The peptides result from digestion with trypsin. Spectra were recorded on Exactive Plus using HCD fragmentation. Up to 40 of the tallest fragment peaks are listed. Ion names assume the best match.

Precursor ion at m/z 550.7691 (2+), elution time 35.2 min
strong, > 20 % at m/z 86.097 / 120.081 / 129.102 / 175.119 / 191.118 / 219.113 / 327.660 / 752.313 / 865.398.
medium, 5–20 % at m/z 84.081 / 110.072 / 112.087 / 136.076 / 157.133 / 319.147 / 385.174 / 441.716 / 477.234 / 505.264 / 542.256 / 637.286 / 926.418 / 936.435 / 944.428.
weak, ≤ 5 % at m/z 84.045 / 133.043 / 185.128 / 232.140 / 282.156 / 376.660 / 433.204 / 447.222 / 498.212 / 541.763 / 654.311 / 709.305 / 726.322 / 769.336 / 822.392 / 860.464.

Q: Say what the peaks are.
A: 175.119 is y1 | 654.311 is y4 | 327.660 is y4 2+ | 769.336 is y5 | 385.174 is y5 2+ | 441.716 is y6 2+ | 477.234 is y7 2+ | 219.113 is b2 | 447.222 is b4 | 926.418 is b7 | 637.286 is y4-NH3 | 319.147 is y4-NH3 2+ | 376.660 is y5-NH3 2+ | 865.398 is y6-NH3 | 433.204 is y6-NH3 2+ | 936.435 is y7-NH3 | 752.313 is b6-H2O | 191.118 is a2 | 541.763 is precursor-H2O 2+ | 542.256 is precursor-NH3 2+ | 157.133 is internal-AL-CO | 185.128 is internal-AL | 86.097 is immonium L/I | 112.087 is immonium R-NH3 | 120.081 is immonium F | 133.043 is immonium C(cam) | 136.076 is immonium Y

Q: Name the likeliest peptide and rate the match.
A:
1) FALDC(cam)YRR: very high

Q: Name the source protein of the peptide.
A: Pyruvate, phosphate dikinase (Moth_0607, Q2RKV2), residues 130 to 137 (other genes whose proteins hold it: 1).